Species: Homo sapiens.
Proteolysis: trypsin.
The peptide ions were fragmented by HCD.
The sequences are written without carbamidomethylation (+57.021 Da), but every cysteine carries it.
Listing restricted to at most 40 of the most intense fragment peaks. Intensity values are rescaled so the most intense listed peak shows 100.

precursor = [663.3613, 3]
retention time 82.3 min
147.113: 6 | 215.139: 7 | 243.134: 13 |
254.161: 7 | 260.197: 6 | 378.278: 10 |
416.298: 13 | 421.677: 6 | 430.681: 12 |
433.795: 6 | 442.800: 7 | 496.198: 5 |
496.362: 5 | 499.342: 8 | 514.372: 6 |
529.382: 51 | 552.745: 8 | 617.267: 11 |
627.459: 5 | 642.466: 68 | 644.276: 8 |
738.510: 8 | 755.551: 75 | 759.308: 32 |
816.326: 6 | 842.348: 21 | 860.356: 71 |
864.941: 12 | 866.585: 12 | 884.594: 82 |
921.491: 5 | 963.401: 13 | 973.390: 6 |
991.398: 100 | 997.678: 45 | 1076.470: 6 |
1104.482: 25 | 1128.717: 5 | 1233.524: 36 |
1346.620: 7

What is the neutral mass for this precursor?
Subtract 1.00728 from the m/z and multiply the result by 3: 1987.062 Da.

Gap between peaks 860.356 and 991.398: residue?
Here the gap is 131.042, a match for methionine (M) with its residue mass of 131.040.

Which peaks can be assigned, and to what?
147.11 y1
215.14 int. LE-CO
243.13 int. LE
254.16 b2
260.20 y2
378.28 y6++
416.30 y3
421.68 b7-H2O++
430.68 b7++
433.80 y7-H2O++
442.80 y7++
496.20 b8++
496.36 int. LLLR
499.34 y8++
529.38 y4
552.75 b9++
617.27 b10++
642.47 y5
644.28 b5
755.55 y6
759.31 b6
842.35 b7-H2O
860.36 b7
864.94 b14++
866.59 y7-H2O
884.59 y7
921.49 b15++
963.40 a8
973.39 b8-H2O
991.40 b8
997.68 y8
1104.48 b9
1128.72 y9
1233.52 b10
1346.62 b11

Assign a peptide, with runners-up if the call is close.
RPCTEDTMLELLLRLK 0.99

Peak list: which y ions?
y1, y2, y3, y4, y5, y6, y7, y8 and y9.

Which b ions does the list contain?
b2, b5, b6, b7, b8, b9, b10, b11, b14 and b15.

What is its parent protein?
Zinc finger protein Rlf (RLF, Q13129), residues 1053 to 1068.